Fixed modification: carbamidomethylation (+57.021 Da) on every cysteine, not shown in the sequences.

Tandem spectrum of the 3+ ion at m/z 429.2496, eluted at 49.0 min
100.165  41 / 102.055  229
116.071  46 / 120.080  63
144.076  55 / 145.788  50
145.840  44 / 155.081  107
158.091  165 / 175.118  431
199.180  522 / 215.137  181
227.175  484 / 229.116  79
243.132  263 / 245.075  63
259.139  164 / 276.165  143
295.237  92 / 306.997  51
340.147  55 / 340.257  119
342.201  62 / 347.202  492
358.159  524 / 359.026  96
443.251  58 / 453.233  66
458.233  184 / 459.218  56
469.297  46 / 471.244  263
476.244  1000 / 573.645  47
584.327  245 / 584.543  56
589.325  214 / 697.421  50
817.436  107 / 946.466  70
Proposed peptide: IIIEDLLEATR (high, 99%)
Error: -1.5 ppm
Matched intensity: 86%
Backbone bonds with an ion: 9 of 10
Species: Homo sapiens
Assignments: 102.055 = immonium E | 158.091 = y(1)-NH3 | 175.118 = y(1) | 199.180 = a(2) | 215.137 = int(IE-CO) | 227.175 = b(2) | 229.116 = int(DL) | 243.132 = int(IE) | 245.075 = int(ED) | 259.139 = y(2)-NH3 | 276.165 = y(2) | 340.147 = int(IED-H2O) | 340.257 = b(3) | 342.201 = int(DLL) | 347.202 = y(3) | 358.159 = int(IED) | 458.233 = y(4)-H2O | 459.218 = y(4)-NH3 | 469.297 = b(4) | 471.244 = int(IIED) | 476.244 = y(4) | 584.327 = b(5) | 589.325 = y(5) | 817.436 = y(7)

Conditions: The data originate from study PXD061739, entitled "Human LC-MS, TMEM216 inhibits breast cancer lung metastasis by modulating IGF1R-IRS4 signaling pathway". Sample species: Homo sapiens. Sample details: strain: 293FT; material: cells; genotype: Flag-TMEM216 expression; treatment: Flag pull-down, bait TMEM216; extract: anti-Flag affinity eluate, SDS-PAGE gel band. Proteins were proteolysed with trypsin. The instrument in this experiment was Q Exactive; ions were fragmented by HCD.